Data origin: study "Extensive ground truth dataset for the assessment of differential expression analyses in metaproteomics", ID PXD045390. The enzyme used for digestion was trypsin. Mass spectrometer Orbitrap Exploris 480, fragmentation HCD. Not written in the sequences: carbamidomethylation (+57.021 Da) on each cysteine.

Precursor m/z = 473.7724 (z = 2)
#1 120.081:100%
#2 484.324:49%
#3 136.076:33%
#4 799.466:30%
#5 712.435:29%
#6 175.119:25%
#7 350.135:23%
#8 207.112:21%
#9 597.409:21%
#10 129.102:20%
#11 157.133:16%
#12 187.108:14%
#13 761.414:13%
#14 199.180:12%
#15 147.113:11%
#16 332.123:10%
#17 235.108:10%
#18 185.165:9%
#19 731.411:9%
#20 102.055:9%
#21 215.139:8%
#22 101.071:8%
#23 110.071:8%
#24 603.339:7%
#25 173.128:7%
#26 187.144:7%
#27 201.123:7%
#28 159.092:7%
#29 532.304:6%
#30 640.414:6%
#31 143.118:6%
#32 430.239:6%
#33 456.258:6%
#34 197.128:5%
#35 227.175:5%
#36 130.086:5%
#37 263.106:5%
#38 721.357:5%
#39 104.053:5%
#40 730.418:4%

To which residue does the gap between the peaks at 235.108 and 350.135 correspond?
A difference of 115.027 is observed; it matches aspartate (D), residue mass 115.027.

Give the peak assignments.
175.119  y1 +R
484.324  y4 +PVI
597.409  y5 +L
712.435  y6 +D
799.466  y7 +S
235.108  b2 +FS
350.135  b3 +D
332.123  b3-18
207.112  a2
197.128  internal PV
120.081  Imm-F

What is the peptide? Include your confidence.
FSDLPVIR [99%]

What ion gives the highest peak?
The signal at m/z 120.081 is annotated Imm-F: the immonium ion of phenylalanine.